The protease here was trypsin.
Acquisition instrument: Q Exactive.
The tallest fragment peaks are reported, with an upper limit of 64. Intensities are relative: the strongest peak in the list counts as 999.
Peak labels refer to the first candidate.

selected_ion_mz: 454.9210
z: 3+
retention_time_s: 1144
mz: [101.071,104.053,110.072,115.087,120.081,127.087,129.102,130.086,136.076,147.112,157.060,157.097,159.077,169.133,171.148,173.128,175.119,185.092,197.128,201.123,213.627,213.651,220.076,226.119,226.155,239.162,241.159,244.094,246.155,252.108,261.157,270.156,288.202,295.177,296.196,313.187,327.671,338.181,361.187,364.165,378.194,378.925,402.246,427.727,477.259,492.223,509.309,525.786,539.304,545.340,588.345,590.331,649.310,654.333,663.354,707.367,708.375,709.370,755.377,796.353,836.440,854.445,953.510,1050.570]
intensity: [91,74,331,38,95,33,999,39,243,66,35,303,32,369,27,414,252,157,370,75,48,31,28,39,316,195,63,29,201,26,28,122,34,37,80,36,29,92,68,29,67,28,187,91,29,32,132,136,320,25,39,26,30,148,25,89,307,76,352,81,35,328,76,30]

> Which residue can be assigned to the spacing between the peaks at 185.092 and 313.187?
Gap 128.095: lysine (K), residue mass 128.095.

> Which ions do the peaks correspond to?
* 175.119 = y1+
* 288.202 = y2+
* 402.246 = y3+
* 539.304 = y4+
* 270.156 = y4++
* 654.333 = y5+
* 327.671 = y5++
* 755.377 = y6+
* 378.194 = y6++
* 854.445 = y7+
* 427.727 = y7++
* 953.510 = y8+
* 477.259 = y8++
* 1050.570 = y9+
* 525.786 = y9++
* 185.092 = b2+
* 313.187 = b3+
* 157.097 = b3++
* 509.309 = b5+
* 836.440 = y7-H2O+
* 295.177 = b3-H2O+
* 246.155 = b5-H2O++
* 169.133 = internal-PV-CO
* 173.128 = internal-VT-CO
* 197.128 = internal-PV
* 201.123 = internal-VT
* 226.155 = internal-PK
* 252.108 = internal-HN
* 296.196 = internal-PVV
* 110.072 = Imm-H

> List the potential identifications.
- SPKPVVTDHNLR (confidence 0.99)

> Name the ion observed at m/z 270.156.
For m/z 270.156, the assignment is y4++: the last 4 residues (HNLR), charge 2+.